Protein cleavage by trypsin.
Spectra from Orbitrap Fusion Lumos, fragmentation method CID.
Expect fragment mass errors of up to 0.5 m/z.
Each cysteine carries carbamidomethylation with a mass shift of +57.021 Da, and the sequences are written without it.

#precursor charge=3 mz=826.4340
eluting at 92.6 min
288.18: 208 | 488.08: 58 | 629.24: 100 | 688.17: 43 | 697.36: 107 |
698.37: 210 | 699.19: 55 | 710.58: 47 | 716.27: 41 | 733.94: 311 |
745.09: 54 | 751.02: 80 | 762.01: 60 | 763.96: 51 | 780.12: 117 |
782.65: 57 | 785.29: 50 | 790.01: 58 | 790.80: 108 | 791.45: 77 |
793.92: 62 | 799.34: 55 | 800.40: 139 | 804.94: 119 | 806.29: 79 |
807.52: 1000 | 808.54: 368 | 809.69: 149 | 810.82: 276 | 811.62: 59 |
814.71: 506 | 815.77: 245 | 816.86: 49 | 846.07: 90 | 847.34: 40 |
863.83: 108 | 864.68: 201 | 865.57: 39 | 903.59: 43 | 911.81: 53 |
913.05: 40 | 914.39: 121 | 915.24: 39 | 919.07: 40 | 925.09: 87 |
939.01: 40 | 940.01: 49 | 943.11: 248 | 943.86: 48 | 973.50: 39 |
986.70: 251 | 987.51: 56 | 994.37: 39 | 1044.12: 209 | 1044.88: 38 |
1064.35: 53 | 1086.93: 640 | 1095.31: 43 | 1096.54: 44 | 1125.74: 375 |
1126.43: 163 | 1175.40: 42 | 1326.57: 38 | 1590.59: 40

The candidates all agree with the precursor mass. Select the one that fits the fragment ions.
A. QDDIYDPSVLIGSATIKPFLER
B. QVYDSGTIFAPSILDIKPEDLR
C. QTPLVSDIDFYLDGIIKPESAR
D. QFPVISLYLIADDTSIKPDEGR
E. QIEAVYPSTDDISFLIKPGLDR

B
Matched b and y ions per candidate: 4 for A, 17 for B, 3 for C, 5 for D and 3 for E.

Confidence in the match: 99%
Marked peaks: y2 = 288.18 | y5 = 629.24 | y12++ = 698.37 | y13++ = 733.94 | y14++ = 807.52 | b8-NH3 = 847.34 | y15++ = 863.83 | y16++ = 914.39 | b17++ = 925.09 | y17++ = 943.11 | b18++ = 973.50 | y18++ = 986.70 | b9-NH3 = 994.37 | y19++ = 1044.12 | b20-H2O++ or b20-NH3++ = 1086.93 | y20++ = 1125.74 | y21++ = 1175.40